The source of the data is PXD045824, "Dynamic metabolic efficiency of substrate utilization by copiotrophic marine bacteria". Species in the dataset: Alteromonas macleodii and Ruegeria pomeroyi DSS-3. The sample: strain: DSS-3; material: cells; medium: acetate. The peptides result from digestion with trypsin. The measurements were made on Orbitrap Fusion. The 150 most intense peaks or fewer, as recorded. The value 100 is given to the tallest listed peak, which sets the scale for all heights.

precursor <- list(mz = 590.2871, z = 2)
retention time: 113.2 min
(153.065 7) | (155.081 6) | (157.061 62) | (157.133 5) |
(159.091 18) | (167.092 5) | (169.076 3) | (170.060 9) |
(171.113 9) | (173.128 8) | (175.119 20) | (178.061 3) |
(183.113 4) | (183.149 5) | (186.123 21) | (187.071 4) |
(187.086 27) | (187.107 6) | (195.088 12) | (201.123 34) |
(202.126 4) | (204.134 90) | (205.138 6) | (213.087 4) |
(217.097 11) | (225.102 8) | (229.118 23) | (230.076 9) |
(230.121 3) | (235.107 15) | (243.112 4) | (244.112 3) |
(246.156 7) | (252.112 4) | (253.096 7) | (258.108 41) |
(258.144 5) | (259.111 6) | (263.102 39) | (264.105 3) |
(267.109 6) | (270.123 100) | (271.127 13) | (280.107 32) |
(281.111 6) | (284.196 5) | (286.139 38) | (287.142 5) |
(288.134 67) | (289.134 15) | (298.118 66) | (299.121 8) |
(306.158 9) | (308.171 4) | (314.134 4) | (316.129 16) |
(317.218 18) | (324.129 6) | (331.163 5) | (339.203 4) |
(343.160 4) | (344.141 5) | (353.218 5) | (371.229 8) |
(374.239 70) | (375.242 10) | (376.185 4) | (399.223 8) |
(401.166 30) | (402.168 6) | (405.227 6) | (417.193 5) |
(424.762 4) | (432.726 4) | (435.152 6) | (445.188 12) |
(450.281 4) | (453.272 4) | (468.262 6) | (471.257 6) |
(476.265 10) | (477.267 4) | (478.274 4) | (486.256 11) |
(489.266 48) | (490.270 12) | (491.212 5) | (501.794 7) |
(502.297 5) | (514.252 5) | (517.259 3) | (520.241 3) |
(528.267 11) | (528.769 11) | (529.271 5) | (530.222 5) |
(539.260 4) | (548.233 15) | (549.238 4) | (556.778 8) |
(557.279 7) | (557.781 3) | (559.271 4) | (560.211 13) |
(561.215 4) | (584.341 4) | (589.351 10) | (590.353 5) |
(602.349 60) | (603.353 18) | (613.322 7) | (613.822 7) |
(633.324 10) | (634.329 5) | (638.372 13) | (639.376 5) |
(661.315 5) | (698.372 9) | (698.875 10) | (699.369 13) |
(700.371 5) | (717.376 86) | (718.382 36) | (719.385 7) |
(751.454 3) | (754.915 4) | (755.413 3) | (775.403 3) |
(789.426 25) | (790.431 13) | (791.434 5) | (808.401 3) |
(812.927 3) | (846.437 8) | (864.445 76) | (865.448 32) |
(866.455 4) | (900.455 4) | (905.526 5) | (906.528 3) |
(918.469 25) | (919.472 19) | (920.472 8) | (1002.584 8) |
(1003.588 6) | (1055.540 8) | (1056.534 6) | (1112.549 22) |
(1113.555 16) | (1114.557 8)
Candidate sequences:
- EWFDLDGIGK [0.99]
Elemental formula: C55H78N12O17
Protein match: Glutamate--tRNA ligase 2 (gltX2, Q5LRH2)
Protein positions: 286-295
Protein's organism: Ruegeria pomeroyi
Neutral mass: 1178.560 Da
Order taken from the database: E1-W2, G9-K10
Annotated peaks:
* 159.091 = Imm-W
* 171.113 = int(GI)
* 186.123 = y2-H2O
* 187.107 = y2-NH3
* 201.123 = int(DL-CO)
* 202.126 = int(DL-CO) isotope
* 204.134 = y2
* 205.138 = y2 isotope
* 229.118 = int(DL)
* 230.121 = int(DL) isotope
* 235.107 = int(FD-CO)
* 263.102 = int(FD)
* 264.105 = int(FD) isotope
* 286.139 = int(LDG)
* 287.142 = int(LDG) isotope
* 288.134 = a2
* 289.134 = a2 isotope
* 298.118 = b2-H2O
* 299.121 = b2-H2O isotope
* 316.129 = b2
* 317.218 = y3
* 343.160 = int(DGIG)
* 374.239 = y4
* 375.242 = y4 isotope
* 376.185 = int(FDL)
* 399.223 = int(LDGI)
* 401.166 = int(DLDG)
* 402.168 = int(DLDG) isotope
* 432.726 = y8++
* 445.188 = b3-H2O
* 471.257 = y5-H2O
* 489.266 = y5
* 490.270 = y5 isotope
* 491.212 = int(FDLD)
* 560.211 = b4-H2O
* 561.215 = b4-H2O isotope
* 584.341 = y6-H2O
* 602.349 = y6
* 603.353 = y6 isotope
* 699.369 = y7-H2O
* 700.371 = y7-H2O isotope
* 717.376 = y7
* 718.382 = y7 isotope
* 719.385 = y7 2nd isotope
* 846.437 = y8-H2O
* 864.445 = y8
* 865.448 = y8 isotope
* 866.455 = y8 2nd isotope
Likely co-fragmented peptide: AADLGLLGHEAELAVMR (3+), giving y1 175.119, b3 258.108, y2 306.158, y3 405.227, y4 476.265, y5 589.351, y7 789.426, y8 918.469, y10 1112.549